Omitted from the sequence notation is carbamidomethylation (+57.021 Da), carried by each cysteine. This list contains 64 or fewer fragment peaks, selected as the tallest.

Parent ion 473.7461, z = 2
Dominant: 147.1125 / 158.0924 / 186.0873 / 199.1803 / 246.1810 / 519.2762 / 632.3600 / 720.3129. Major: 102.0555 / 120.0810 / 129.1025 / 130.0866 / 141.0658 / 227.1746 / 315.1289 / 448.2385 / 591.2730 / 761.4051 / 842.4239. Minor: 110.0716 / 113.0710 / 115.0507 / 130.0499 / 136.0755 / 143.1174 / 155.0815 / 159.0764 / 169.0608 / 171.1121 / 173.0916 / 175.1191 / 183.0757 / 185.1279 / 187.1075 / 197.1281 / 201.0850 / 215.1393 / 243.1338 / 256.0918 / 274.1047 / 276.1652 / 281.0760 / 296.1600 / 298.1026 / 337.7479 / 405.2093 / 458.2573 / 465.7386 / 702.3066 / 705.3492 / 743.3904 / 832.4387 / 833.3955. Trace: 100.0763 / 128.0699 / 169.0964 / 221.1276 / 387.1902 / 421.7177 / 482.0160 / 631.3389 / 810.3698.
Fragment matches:
ion	m/z
y1 +K	147.1125
y2 +V	246.1810
y4 +SD	448.2385
y5 +A	519.2762
y6 +L	632.3600
y7 +E	761.4051
y8 +A	832.4387
b2 +NA	186.0873
b3 +E	315.1289
y1-H2O	129.1025
y1-NH3	130.0866
y7-H2O	743.3904
b2-NH3	169.0608
b3-NH3	298.1026
a2	158.0924
internal-AS-H2O	141.0658
internal-AS	159.0764
internal-AE-CO	173.0916
internal-AE-H2O	183.0757
internal-LA	185.1279
internal-AE	201.0850
internal-EL-CO	215.1393
internal-EL	243.1338
internal-ASD-H2O	256.0918
internal-ASD	274.1047
immonium E	102.0555
Peptide call: NAELASDVK (prob. 0.99)
Error: +1.0 ppm
Share of listed intensity explained: 59%
Cleavages seen: 7 of 8
From protein: Nebulin isoform X1 (neb, A0AC58GGB3)
Location: 5333-5341
Neutral mass: 945.478 Da
Order not fixed by the main ion series: S6-D7

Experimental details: Species: Danio rerio. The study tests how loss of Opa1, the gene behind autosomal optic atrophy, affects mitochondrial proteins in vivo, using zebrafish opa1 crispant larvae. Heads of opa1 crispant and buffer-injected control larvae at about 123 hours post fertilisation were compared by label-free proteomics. Recorded for this sample: material: larval heads. Peptides were generated by digestion with trypsin. Measurements were performed with Q Exactive as the instrument. Peaks come from MaxQuant's processed lists, in which most multiply charged fragments are given as 1+.